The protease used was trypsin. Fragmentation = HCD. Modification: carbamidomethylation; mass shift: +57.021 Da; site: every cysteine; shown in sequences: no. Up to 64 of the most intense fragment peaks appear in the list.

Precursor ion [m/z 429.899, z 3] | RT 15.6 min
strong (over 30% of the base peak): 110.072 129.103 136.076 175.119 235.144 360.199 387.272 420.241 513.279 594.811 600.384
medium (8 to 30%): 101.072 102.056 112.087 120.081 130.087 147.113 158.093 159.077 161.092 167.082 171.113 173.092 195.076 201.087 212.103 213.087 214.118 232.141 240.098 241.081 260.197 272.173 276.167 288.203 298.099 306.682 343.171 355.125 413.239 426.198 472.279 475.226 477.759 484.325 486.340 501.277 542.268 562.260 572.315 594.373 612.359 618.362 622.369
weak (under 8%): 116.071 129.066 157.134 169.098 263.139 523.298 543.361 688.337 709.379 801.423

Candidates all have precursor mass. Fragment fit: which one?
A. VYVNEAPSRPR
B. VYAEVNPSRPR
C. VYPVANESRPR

It's B: VYAEVNPSRPR. Matched fragment ions of the b and y series: 7 for A, 9 for B and 5 for C.

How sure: 99%
Interpreted peaks:
* 175.12 = y1
* 272.17 = y2
* 612.36 = y5
* 306.68 = y5(2+)
* 413.24 = y7(2+)
* 477.76 = y8(2+)
* 513.28 = y9(2+)
* 594.81 = y10(2+)
* 263.14 = b2
* 158.09 = y1-NH3
* 709.38 = y6-NH3
* 235.14 = a2
* 102.06 = imm E
* 112.09 = imm R-NH3
* 136.08 = imm Y